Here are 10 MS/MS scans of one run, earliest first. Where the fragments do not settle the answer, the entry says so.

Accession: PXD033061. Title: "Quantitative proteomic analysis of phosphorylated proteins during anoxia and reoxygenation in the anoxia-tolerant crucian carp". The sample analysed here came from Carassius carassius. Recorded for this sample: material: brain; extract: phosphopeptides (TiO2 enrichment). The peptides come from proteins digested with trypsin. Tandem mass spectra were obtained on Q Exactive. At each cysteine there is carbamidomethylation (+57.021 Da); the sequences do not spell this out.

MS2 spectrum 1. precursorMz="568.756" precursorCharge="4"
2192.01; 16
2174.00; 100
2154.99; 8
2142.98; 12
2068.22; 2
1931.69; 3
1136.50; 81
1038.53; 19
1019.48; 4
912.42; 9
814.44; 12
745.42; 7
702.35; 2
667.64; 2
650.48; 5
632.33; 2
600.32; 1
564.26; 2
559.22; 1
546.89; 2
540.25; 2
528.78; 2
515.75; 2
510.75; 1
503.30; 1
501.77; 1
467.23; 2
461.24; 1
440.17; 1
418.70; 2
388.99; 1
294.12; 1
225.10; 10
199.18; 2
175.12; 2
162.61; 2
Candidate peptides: no confident match

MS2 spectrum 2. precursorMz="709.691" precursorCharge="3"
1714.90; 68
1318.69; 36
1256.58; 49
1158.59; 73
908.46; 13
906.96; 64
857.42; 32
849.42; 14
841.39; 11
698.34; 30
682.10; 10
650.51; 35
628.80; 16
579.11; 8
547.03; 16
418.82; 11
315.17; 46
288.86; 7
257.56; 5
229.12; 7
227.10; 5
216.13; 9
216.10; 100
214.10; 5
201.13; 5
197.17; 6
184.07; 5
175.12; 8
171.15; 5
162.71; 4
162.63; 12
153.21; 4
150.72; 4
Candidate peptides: unassigned

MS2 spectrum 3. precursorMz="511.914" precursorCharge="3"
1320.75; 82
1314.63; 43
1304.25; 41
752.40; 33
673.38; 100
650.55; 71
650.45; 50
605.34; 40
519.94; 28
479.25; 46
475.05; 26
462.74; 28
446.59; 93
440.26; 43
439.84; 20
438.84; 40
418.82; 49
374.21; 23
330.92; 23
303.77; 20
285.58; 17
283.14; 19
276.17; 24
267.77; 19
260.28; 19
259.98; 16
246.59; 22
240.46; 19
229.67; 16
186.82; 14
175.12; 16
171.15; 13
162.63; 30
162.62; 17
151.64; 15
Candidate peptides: no confident match

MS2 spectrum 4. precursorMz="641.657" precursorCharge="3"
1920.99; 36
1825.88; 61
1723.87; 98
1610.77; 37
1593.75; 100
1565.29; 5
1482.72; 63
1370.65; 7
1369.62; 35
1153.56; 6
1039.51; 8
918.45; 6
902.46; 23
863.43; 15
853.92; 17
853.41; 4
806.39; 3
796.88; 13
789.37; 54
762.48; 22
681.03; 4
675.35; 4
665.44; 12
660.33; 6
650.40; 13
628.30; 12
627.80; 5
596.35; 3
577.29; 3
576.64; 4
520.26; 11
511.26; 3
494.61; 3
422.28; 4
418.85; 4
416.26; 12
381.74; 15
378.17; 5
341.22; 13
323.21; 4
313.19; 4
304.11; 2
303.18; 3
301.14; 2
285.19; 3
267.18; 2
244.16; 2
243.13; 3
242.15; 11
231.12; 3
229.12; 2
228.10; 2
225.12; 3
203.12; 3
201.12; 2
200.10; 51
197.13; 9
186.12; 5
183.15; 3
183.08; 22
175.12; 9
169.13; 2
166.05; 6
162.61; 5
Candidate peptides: not identified

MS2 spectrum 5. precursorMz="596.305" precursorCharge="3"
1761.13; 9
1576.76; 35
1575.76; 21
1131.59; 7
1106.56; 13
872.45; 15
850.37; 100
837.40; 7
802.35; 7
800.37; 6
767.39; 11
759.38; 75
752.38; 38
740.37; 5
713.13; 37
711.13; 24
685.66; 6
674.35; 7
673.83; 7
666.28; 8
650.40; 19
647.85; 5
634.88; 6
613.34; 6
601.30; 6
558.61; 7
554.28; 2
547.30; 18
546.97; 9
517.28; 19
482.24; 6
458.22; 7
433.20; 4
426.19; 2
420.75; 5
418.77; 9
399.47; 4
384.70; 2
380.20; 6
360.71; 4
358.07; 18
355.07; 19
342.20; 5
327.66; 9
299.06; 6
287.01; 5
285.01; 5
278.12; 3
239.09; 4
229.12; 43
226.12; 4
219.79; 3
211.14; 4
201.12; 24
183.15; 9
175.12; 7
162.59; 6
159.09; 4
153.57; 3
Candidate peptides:
* LPPSS(+79.97)PQKIPDMQLR | low, 60%
* LPPS(+79.97)SPQKIPDMQLR | very low, 5%
The doubt is over which residue is modified.
Identified fragments for the leading candidate: y1+ = 175.12, a2+ = 183.15, b2+ = 211.14, y6++ = 380.20, b8++ = 458.22, y4+ = 547.30, b10-H2O++ = 554.28, y14+++ = 558.61, y10++ = 613.34, y11-H3PO4++ = 647.85, y12++ = 740.37, y6+ = 759.38, y14++ = 837.40, y7+ = 872.45, y13+ = 1576.76

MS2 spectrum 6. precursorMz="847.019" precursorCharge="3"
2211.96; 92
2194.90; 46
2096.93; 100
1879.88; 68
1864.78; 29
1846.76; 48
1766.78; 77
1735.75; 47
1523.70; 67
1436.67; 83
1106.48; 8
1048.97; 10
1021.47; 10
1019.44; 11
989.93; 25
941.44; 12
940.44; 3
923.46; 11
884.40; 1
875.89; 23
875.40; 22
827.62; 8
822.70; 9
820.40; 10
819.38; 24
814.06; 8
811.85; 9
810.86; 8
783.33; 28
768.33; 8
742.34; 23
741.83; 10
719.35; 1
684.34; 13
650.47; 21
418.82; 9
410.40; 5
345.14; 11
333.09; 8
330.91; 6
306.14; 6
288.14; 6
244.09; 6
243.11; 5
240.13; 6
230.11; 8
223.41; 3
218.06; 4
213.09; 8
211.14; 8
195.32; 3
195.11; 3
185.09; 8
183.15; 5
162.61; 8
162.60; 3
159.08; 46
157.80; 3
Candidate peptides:
* SAADGCLENSPDTAEFS(+79.97)REFQK | fairly high, 85%
Cleavages seen: 6 of 21
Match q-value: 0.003
Identified fragments: b2+ = 159.08, int(SP) = 185.09, int(PD) = 213.09, int(GC) = 218.06, b3+ = 230.11, int(EN) = 244.09, int(DGC) = 333.09, b4+ = 345.14, y14-H3PO4++ = 819.38, y7-H3PO4+ = 923.46, y16-H3PO4++ = 940.44, y7+ = 1021.47, y18-H3PO4++ = 1048.97, y19-H3PO4++ = 1106.48, y12-H3PO4+ = 1436.67, y13-H3PO4+ = 1523.70, y14+ = 1735.75, y15-H3PO4+ = 1766.78, y15-H2O+ = 1846.76, y15+ = 1864.78, y16-H3PO4+ = 1879.88, y18-H3PO4+ = 2096.93, y18+ = 2194.90, y19-H3PO4+ = 2211.96

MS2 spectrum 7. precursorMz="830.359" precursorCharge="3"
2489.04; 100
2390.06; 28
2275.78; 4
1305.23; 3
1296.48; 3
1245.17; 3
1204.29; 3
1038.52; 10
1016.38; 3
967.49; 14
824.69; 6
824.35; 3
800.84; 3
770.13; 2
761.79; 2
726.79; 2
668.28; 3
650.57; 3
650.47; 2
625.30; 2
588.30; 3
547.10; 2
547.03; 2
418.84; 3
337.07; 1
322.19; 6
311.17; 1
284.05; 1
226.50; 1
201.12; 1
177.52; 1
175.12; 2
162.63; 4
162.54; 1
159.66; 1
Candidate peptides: not identified

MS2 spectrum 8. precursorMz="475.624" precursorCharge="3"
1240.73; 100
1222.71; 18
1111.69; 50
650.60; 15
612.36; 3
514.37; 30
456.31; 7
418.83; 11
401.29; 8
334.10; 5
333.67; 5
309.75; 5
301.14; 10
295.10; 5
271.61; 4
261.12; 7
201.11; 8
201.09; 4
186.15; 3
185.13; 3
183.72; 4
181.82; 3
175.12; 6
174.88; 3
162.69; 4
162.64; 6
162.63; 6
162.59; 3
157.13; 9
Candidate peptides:
* ALEAELLLLRQR | low, 40%
Identified fragments: a2+ = 157.13, y1+ = 175.12, b2+ = 185.13, y7++ = 456.31, y10-NH3++ = 612.36, y9+ = 1111.69, y10-H2O+ = 1222.71, y10+ = 1240.73

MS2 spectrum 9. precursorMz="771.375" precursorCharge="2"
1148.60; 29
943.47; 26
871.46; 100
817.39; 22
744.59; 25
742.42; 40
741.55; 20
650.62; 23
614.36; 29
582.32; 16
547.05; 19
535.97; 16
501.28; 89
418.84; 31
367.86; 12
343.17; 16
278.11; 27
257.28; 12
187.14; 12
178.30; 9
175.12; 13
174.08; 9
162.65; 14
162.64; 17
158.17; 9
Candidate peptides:
* YNIS(+79.97)IEQLPQTR | fairly high, 85%
Cleavages seen: 6 of 11
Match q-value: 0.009
Identified fragments: y1+ = 175.12, b2+ = 278.11, y4+ = 501.28, y5+ = 614.36, y6+ = 742.42, y7+ = 871.46, b8-H3PO4+ = 943.47

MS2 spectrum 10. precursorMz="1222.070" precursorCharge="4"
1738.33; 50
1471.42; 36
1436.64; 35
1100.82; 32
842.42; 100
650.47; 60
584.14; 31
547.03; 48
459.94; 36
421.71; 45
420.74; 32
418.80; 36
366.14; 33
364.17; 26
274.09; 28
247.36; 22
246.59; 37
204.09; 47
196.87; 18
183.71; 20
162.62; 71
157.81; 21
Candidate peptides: unassigned